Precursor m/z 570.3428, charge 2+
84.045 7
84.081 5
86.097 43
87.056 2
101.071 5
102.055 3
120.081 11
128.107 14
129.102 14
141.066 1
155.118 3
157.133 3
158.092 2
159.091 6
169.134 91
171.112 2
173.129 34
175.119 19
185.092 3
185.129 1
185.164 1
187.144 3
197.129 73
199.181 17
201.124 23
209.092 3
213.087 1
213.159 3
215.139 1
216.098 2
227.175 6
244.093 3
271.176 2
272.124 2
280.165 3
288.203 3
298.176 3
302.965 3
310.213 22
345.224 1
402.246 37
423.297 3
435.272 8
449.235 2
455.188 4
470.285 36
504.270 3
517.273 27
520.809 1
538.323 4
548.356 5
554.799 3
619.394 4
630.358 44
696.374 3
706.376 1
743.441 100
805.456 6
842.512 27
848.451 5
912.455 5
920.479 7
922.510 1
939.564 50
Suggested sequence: VTPVLLDGGIR (0.99)
Modified residues: none; Elemental formula: C51H90N14O15; Theoretical neutral mass: 1138.6710 Da; Precursor error: +0.0 ppm; Share of listed intensity explained: 81%; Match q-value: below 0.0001; Source protein: Transcriptional activator protein traR (FRAAL6620, Q0RBE3); Residues: 105-115; Measured neutral mass: 1138.671 Da; Residues the ladder does not order: none
Assigned peaks:
y7: 743.441
PV-CO internal: 169.134
PV internal: 197.129
y9: 939.564
y6: 630.358
imm L/I: 86.097
y4: 402.246
y9^2: 470.285
a2: 173.129
y5: 517.273
y8: 842.512
b2: 201.124
PVL internal: 310.213
y1: 175.119
LL-CO internal: 199.181
LL internal: 227.175
PVLLD internal: 538.323
b3-H2O: 280.165
PVLL internal: 423.297
b3: 298.176
y2: 288.203
VL internal: 213.159
y2-NH3: 271.176
GI internal: 171.112
y1-NH3: 158.092
y3: 345.224
VL-CO internal: 185.164
y10^2: 520.809
Apparently also in the isolation window: QTNEWKDGEALFLR/3 at m/z 569.62, with y3 435.272, y4 548.356, y5 619.394, y7 805.456, y8 920.479

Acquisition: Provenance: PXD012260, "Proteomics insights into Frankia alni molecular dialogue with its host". The sample was taken from Frankia alni ACN14a. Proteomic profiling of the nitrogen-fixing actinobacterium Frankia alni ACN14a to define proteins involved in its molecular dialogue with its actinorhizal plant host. Experimental condition: strain: ACN14a. The digestion used trypsin. What were the spectra measured on? Q Exactive.